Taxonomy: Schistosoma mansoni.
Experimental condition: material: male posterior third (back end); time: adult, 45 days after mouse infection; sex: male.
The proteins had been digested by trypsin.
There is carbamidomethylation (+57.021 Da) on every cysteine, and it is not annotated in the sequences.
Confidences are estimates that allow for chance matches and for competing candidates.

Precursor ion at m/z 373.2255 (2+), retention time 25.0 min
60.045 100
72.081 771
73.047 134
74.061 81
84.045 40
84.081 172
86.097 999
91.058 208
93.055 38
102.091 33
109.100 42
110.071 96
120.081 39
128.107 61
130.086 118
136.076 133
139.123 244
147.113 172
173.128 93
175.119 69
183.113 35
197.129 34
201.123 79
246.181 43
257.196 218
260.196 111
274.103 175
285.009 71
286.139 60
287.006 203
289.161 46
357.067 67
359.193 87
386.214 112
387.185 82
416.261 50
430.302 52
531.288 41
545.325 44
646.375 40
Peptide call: VTDGLIK, more likely than not, 75%; else LSDAIVK, less likely, 10%
Annotation (best match): imm L/I (86.097), imm V (72.081), int TDG (274.103), imm K-NH3 (84.081), y1 (147.113), y1-NH3 (130.086), y2 (260.196), a2 (173.128), int TDGL (387.185), imm T (74.061), b2 (201.123), int DGL (286.139), y4 (430.302), y5 (545.325), y6 (646.375), b2-H2O (183.113)